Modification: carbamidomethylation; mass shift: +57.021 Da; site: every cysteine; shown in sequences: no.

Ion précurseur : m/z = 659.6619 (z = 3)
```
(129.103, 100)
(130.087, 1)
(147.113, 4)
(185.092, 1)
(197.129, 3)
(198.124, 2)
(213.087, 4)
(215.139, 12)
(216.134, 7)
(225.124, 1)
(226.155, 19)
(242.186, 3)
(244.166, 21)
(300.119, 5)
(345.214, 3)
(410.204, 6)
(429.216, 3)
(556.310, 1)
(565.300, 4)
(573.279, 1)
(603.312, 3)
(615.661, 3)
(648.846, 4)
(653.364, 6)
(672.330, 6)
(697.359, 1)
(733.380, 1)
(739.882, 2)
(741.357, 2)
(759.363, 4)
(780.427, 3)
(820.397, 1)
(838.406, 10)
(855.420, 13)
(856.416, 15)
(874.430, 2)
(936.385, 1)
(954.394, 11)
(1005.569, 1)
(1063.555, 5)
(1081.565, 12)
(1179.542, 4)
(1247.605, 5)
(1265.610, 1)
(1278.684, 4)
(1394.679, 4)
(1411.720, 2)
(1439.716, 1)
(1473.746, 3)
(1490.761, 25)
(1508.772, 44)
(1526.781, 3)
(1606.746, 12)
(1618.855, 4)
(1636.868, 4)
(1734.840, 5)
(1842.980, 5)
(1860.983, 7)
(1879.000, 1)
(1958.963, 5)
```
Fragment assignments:
ion	m/z
y1-H2O	129.103
y1-NH3	130.087
y1	147.113
int PS	185.092
int SK-H2O	198.124
int PD	213.087
a2	215.139
int SK	216.134
b2-H2O	225.124
y2-H2O	226.155
int LK	242.186
y2	244.166
int PDS	300.119
y3	345.214
b5-H2O	565.300
y6	603.312
y13-H3PO4(2+)	648.846
int PDSKPK	653.364
y7-H3PO4	672.330
y8-H3PO4	759.363
b7-H2O	780.427
y9-H3PO4	856.416
y9-H2O	936.385
y9	954.394
b9-H2O	1005.569
y11-H3PO4	1081.565
y11	1179.542
y13	1394.679
y14-H3PO4	1411.720
y15-H3PO4	1508.772
y15	1606.746
y16-H3PO4	1636.868
y16	1734.840
Call: ELKPDSKPKPSS(ph)GSNTPK
Conf.: medium, 80%
Not ruled out: ELKPDSKPKPS(ph)SGSNTPK, very low, 15%
Neutral mass: 1975.964 Da

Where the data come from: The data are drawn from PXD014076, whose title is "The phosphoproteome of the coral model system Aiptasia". In terms of species, the sample is from Exaiptasia diaphana. Recorded for this sample: material: whole anemones; extract: TiO2 phosphopeptide enrichment after high pH fractionation. The digestion used trypsin. The peak lists were processed by MaxQuant, which moves fragments of known charge to their 1+ m/z.